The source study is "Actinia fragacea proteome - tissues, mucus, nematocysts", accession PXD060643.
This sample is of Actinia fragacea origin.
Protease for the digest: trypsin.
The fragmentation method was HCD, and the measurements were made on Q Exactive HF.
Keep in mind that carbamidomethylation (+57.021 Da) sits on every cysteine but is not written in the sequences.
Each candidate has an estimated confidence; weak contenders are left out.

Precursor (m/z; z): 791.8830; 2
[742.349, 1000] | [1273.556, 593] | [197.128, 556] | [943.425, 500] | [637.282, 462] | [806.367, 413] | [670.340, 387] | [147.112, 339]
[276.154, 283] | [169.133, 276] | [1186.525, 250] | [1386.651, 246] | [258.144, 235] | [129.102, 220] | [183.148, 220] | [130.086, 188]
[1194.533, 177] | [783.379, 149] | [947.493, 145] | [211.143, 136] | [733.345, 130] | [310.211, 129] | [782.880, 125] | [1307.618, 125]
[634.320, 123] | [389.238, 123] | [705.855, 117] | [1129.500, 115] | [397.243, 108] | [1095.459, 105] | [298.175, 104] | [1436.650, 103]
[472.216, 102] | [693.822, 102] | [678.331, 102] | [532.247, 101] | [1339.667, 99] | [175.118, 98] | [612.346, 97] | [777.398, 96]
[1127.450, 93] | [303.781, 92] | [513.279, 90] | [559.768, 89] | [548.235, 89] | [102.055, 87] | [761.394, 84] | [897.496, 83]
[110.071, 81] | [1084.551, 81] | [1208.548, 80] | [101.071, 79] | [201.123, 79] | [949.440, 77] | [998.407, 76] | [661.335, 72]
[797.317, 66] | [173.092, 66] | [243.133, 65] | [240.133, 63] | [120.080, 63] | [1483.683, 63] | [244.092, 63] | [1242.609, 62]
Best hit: VPISGWHGDNMLEK (prob. 99%)
Chemical formula: C70H107N19O21S | Error: -6.0 ppm | Neutral mass: 1581.751 Da | Specificity: one end was not made by the enzyme | Order not shown by the fragments: G8-D9
What each peak is:
102.055 → Imm-E
110.071 → Imm-H
129.102 → y1-H2O
130.086 → y1-NH3
147.112 → y1
169.133 → a2
183.148 → int(PI-CO)
197.128 → b2
201.123 → int(IS)
211.143 → int(PI)
243.133 → int(LE)
258.144 → y2-H2O
276.154 → y2
298.175 → int(PIS)
310.211 → b3
389.238 → y3
397.243 → b4
472.216 → y8^2
532.247 → b10^2
634.320 → y5
637.282 → y11^2
678.331 → int(PISGWH)
693.822 → y12^2
733.345 → y13-H2O^2
742.349 → y13^2
777.398 → b7
782.880 → p-H2O^2
783.379 → p-H2O^2 isotope
806.367 → y7
943.425 → y8
949.440 → b9
1129.500 → y9
1186.525 → y10
1194.533 → b11
1273.556 → y11
1307.618 → b12
1386.651 → y12
1436.650 → b13
1483.683 → y13